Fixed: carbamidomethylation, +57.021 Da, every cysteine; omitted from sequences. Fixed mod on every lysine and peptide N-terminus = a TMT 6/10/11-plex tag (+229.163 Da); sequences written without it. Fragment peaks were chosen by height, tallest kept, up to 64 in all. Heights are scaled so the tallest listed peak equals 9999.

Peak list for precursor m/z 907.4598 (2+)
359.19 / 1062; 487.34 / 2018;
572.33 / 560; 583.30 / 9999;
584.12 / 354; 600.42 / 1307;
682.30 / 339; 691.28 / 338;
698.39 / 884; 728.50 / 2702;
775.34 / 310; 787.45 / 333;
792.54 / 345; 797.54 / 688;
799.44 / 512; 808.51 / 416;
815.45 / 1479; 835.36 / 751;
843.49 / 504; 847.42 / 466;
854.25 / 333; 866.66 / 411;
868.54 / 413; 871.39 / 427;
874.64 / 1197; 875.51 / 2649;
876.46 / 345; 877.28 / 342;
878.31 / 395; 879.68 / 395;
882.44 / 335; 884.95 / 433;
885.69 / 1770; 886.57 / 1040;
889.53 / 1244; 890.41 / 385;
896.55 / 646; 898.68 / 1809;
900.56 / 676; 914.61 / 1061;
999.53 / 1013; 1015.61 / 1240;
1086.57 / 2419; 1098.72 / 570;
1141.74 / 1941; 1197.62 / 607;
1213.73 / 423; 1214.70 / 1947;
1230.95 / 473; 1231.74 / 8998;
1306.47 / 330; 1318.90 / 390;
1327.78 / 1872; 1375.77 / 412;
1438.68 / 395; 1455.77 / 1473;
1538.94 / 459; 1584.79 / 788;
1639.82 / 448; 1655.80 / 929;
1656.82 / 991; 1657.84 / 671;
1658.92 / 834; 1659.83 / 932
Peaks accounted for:
y5: 583.30
y6: 698.39
y7: 799.44
y8: 900.56
y9: 999.53
y10: 1086.57
y12: 1327.78
y13: 1455.77
b1: 359.19
b2: 487.34
b3: 600.42
b4: 728.50
b5: 815.45
b6: 914.61
b7: 1015.61
b9: 1231.74
b11: 1375.77
b12: 1538.94
b13: 1639.82
y8-18: 882.44
y11-17: 1197.62
y13-17: 1438.68
b5-18: 797.54
b6-18: 896.55
b8-18: 1098.72
b9-18: 1213.73
a3: 572.33
a5: 787.45
y11 or b9-17: 1214.70
parent-18^2: 898.68
y5 13C: 584.12
Call: EQLQSVTTN[+0.9840]SGYTR (very high)
Precursor error: -0.3 ppm; Matched intensity: 67%; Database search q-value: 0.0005; Protein: TP53-binding protein 1 (TP53BP1, Q12888); Position in protein: 193-206; Order not fixed by the main ion series: S10-G11

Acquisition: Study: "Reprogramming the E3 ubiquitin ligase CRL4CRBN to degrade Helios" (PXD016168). Source species: Homo sapiens. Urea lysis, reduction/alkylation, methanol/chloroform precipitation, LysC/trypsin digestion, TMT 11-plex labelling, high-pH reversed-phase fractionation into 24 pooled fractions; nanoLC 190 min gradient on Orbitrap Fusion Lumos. Experimental condition: run type: fraction series; strain: Jurkat; material: cells; health: T-cell acute lymphoblastic leukemia cell line; time: 4 hours; tmt channels: vehicle (DMSO) x3, ALV1 1 µM, ALV2 1 µM; fraction: 13. Protein digestion was performed with trypsin. Instrument: Orbitrap Fusion Lumos, CID. Fragment masses are of low resolution, good to about 0.5 m/z.